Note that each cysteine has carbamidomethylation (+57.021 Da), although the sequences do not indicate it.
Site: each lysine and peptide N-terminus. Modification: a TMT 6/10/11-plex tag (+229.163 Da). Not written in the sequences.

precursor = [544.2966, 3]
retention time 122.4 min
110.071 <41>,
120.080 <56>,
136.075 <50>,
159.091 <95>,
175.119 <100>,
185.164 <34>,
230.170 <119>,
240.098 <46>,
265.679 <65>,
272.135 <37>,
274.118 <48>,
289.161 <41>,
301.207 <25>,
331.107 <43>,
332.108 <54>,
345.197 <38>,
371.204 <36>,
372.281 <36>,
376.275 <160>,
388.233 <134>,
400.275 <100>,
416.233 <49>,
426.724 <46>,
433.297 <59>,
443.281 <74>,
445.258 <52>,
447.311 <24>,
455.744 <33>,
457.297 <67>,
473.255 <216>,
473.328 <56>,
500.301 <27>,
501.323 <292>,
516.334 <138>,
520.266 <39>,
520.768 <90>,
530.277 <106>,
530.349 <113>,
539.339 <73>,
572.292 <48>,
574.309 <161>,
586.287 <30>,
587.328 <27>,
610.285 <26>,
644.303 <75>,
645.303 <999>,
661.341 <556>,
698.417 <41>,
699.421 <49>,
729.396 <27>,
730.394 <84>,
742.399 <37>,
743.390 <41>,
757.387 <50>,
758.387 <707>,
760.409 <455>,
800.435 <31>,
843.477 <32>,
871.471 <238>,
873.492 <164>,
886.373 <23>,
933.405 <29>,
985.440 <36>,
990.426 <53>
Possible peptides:
* ANDDIIVSWVNR (secure)
PTMs: only the fixed ones
Mass error: +0.1 ppm
Share of listed intensity explained: 60%
Organism: Felis catus
Order not shown by the fragments: N2-D3
Matched peaks:
645.303 → b4
758.387 → b5
661.341 → y5
760.409 → y6
871.471 → b6
873.492 → y7
574.309 → y4
388.233 → y3
230.170 → tag ion
530.277 → b3
175.119 → y1
159.091 → imm(W)
730.394 → a5
274.118 → int SW
289.161 → y2
742.399 → y6-H2O
272.135 → y2-NH3
371.204 → y3-NH3
843.477 → a6
301.207 → b1

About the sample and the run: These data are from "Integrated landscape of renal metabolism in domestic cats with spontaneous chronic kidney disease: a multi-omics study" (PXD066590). Sample organism: Felis catus. Conditions of this sample: material: kidney medulla. The peptides come from proteins digested with trypsin. Analysis was carried out on Orbitrap Fusion Lumos.